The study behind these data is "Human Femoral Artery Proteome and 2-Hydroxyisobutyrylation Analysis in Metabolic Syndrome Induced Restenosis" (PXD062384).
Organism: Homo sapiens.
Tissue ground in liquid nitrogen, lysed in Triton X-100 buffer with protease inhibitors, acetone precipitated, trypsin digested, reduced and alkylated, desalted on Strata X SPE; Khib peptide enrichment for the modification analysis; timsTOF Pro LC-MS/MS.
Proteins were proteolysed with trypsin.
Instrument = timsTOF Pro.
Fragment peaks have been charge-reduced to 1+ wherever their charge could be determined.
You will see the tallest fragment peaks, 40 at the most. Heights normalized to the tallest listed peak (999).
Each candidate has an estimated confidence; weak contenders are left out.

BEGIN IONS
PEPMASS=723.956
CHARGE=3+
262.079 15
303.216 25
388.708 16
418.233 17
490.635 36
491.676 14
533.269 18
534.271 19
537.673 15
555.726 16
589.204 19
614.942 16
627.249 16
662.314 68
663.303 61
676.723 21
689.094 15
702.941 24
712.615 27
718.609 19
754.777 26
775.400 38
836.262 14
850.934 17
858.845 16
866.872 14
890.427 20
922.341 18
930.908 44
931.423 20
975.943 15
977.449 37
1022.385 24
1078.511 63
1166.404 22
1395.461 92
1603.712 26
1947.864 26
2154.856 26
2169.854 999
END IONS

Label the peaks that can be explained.
- 303.216: y2 +RK
- 533.269: y4 +DD
- 662.314: y5 +E
- 775.400: y6 +L
- 890.427: y7 +D
- 977.449: y8 +S
- 1078.511: y9 +T
- 1603.712: y13
- 866.872: y14^2+ +E
- 930.908: y15^2+ +Q
- 1947.864: y16 +S
- 1395.461: b11
- 754.777: b12^2+ +L
- 537.673: b8-H2O^2+
- 2169.854: precursor

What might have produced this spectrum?
C[Cysteinyl]SQEDHC[Carbamidomethyl]LTSDLEDDRK, very likely, 90%

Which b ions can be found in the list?
b11 and b12.

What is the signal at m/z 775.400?
The m/z 775.400 peak is y6, meaning the last 6 residues (LEDDRK), charge 1+.

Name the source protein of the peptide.
LIM and cysteine-rich domains protein 1 (LMCD1, Q9NZU5), residues 52 to 68.